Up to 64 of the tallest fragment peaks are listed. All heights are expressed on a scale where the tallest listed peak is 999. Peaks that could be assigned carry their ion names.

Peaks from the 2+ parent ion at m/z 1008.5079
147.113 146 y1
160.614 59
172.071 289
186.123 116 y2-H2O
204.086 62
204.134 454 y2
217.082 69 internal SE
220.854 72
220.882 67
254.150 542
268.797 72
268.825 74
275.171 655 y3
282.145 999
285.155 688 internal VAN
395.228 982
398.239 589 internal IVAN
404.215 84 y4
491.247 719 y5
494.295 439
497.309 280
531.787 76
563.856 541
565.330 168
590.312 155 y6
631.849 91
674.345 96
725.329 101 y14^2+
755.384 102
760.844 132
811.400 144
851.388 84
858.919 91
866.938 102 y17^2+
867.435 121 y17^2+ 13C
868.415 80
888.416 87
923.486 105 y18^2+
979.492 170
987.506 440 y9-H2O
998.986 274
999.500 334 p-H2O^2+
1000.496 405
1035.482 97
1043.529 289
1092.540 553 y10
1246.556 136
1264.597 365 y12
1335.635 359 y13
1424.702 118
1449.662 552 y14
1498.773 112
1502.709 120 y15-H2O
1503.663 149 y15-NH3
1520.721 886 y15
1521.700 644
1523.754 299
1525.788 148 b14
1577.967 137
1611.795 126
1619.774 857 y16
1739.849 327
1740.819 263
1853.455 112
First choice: [Acetyl]-QLIVANAGDSRC[Carbamidomethyl]VVSEAGK
Conf.: near certain, 99%
Close rivals: none
Modified residues: acetylation on the N-terminus and carbamidomethylation on C12 | Molecular formula: C83H142N26O30S | Calculated monoisotopic mass: 2015.0106 Da | Source protein: Protein phosphatase 1G (PPM1G, O15355) | Species: Homo sapiens | Measured neutral mass: 2015.001 Da | Order not shown by the fragments: G8-D9, S10-V13

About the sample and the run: The sample analysed here came from Homo sapiens. Sample details: strain: NB4; material: cells; medium: RPMI-1640; method: label-free nanoLC-MS/MS, Q Exactive, Top10 HCD. Digestion enzyme: trypsin. Spectra were acquired by HCD fragmentation.